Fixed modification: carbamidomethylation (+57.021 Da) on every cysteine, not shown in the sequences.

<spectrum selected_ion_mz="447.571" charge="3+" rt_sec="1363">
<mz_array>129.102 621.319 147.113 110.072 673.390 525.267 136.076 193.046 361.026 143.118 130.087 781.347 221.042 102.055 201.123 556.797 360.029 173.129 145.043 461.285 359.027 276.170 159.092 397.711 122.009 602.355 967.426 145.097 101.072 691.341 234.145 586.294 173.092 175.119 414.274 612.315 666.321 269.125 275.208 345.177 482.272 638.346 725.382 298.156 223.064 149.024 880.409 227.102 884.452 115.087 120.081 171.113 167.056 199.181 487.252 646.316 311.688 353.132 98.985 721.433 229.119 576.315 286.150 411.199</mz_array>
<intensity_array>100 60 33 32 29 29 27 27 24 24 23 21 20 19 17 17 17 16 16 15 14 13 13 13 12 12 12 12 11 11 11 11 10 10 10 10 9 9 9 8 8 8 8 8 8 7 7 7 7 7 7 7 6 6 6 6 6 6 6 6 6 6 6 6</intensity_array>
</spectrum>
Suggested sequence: VERPPADDWKK
Match probability: 0.99
Mods: none
Calculated mass: 1339.6884 Da
Explained intensity: 37%
Protein: Chromodomain-helicase-DNA-binding protein 7 (CHD7, Q9P2D1)
Protein positions: 945-955
Precursor neutral mass: 1339.691 Da
Order not fixed by the main ion series: R3-P4, P5-A6
Interpreted peaks: 147.113 y1, 275.208 y2, 461.285 y3, 576.315 y4, 691.341 y5, 556.797 y9++, 621.319 y10++, 229.119 b2, 482.272 b4, 880.409 b8, 129.102 y1-H2O, 130.087 y1-NH3, 612.315 y10-H2O++, 201.123 a2, 102.055 immonium E, 159.092 immonium W

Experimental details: Sample organism: Homo sapiens. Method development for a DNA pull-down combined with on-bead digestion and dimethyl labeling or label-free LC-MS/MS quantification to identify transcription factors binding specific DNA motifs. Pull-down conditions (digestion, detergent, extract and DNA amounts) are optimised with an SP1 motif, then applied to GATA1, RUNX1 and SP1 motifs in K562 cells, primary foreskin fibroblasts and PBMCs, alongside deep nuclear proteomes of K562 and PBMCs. The proteins had been digested by trypsin. Tandem mass spectra were obtained by HCD.